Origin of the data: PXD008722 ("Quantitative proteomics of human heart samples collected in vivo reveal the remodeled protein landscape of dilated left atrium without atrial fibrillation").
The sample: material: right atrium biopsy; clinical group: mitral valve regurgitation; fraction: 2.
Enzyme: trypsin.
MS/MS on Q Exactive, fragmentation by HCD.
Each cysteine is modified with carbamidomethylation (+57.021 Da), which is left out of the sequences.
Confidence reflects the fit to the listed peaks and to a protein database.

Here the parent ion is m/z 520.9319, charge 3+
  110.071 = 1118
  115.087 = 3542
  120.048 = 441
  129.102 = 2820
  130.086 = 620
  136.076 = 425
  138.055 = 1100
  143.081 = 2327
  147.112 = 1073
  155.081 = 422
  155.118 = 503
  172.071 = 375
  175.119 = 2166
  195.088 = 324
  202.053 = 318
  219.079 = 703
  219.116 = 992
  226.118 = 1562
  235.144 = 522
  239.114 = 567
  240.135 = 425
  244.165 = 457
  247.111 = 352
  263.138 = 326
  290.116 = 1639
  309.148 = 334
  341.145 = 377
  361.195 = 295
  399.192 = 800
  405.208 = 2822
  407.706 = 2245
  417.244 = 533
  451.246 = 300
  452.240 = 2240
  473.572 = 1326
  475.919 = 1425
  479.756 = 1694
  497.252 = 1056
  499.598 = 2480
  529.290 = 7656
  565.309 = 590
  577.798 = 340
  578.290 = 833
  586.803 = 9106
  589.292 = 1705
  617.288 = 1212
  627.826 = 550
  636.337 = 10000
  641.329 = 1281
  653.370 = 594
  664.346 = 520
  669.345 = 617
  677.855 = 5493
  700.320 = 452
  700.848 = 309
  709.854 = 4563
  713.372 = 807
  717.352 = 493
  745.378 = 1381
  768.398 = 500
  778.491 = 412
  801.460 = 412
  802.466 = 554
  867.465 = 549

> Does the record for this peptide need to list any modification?
Yep: oxidation on M3.

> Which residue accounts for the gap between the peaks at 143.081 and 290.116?
Gap: 147.035 | Match: methionine (M) with oxidation | Residue mass: 147.035

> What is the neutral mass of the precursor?
1559.774 Da. Working: subtract the proton mass 1.00728 from the m/z, then multiply by 3.

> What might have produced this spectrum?
AAM[Oxidation]VDVGRKPDTER - 99%

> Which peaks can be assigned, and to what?
636.337 = y11 2+; 586.803 = y10 2+; 529.290 = y9 2+; 677.855 = y12-CH4SO 2+; 709.854 = y12 2+; 115.087 = a2; 405.208 = y3; 499.598 = prec-CH4SO 3+; 143.081 = b2; 175.119 = y1; 479.756 = y8 2+; 290.116 = b3; 226.118 = b3-CH4SO; 745.378 = y6; 473.572 = y12 3+; 617.288 = y5; 497.252 = y13 3+; 219.116 = internal-M[Oxidation]V-CO; 578.290 = y10-NH3 2+; 219.079 = internal-AM[Oxidation]; 627.826 = y11-NH3 2+; 247.111 = internal-M[Oxidation]V; 577.798 = y10-H2O 2+; 309.148 = y5 2+; 700.848 = y12-H2O 2+; 451.246 = y7 2+